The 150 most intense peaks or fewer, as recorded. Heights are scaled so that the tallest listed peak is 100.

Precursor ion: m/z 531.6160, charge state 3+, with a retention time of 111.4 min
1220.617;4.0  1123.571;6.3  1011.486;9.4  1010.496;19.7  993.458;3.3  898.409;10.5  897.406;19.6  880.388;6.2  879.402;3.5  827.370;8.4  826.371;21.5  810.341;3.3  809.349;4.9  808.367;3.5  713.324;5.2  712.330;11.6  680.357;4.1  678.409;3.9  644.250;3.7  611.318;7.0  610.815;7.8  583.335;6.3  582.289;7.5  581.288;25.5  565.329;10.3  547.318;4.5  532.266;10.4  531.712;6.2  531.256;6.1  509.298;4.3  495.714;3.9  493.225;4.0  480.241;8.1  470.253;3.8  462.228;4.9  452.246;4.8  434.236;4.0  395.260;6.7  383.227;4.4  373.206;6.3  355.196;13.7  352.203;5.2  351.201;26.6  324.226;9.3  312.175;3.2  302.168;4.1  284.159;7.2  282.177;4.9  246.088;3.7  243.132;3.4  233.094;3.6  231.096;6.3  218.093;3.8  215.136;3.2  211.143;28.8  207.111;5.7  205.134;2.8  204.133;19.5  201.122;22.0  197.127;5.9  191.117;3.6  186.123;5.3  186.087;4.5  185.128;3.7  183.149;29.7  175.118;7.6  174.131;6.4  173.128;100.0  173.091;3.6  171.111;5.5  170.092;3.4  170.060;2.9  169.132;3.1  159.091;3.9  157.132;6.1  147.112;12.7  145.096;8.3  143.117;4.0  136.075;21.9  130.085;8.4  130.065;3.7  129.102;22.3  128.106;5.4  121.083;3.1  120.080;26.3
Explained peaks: 147.11 = y1+ | 204.13 = y2+ | 351.20 = y3+ | 480.24 = y4+ | 581.29 = y5+ | 712.33 = y6+ | 826.37 = y7+ | 897.41 = y8+ | 1010.50 = y9+ | 1123.57 = y10+ | 1220.62 = y11+ | 610.82 = y11++ | 201.12 = b2+ | 302.17 = b3+ | 373.21 = b4+ | 470.25 = b5+ | 583.34 = b6+ | 129.10 = y1-H2O+ | 130.09 = y1-NH3+ | 186.12 = y2-H2O+ | 462.23 = y4-H2O+ | 808.37 = y7-H2O+ | 809.35 = y7-NH3+ | 879.40 = y8-H2O+ | 880.39 = y8-NH3+ | 993.46 = y9-NH3+ | 284.16 = b3-H2O+ | 355.20 = b4-H2O+ | 452.25 = b5-H2O+ | 565.33 = b6-H2O+ | 678.41 = b7-H2O+ | 173.13 = a2+ | 145.10 = int(TA-CO) | 157.13 = int(LA-CO) | 173.09 = int(TA) | 183.15 = int(PL-CO) | 185.13 = int(LA) | 186.09 = int(AN) | 197.13 = int(IT-H2O) | 211.14 = int(PL) | 215.14 = int(IT) | 218.09 = int(NM-CO) | 231.10 = int(TE) | 233.09 = int(MT) | 246.09 = int(NM) | 282.18 = int(APL) | 324.23 = int(PLL) | 383.23 = int(ITAP) | 395.26 = int(APLL) | 120.08 = imm. F | 121.08 = imm. F isotope | 174.13 = a2+ isotope | 352.20 = y3+ isotope | 582.29 = y5+ isotope | 611.32 = y11++ isotope | 827.37 = y7+ isotope | 898.41 = y8+ isotope
Sequences that fit:
- SITAPLLANMTEFGK (99%)
Formula: C71H117N17O22S
Mass error: -1.1 ppm
Share of listed intensity explained: 81%
Backbone bonds with an ion: 13 of 14
Protein match: Methylisocitrate lyase (BATR1942_10365, A0ABM5LYM6)
Order not shown by the fragments: S1-I2

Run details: The origin of the sample is Bacillus atrophaeus ATCC 9372. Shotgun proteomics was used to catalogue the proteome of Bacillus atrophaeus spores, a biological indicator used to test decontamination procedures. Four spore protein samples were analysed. Conditions of this sample: strain: ATCC 9372; material: spores; extract: SDS-PAGE single band, trypsin digest. Cleavage enzyme: trypsin. Data acquired on Q Exactive HF.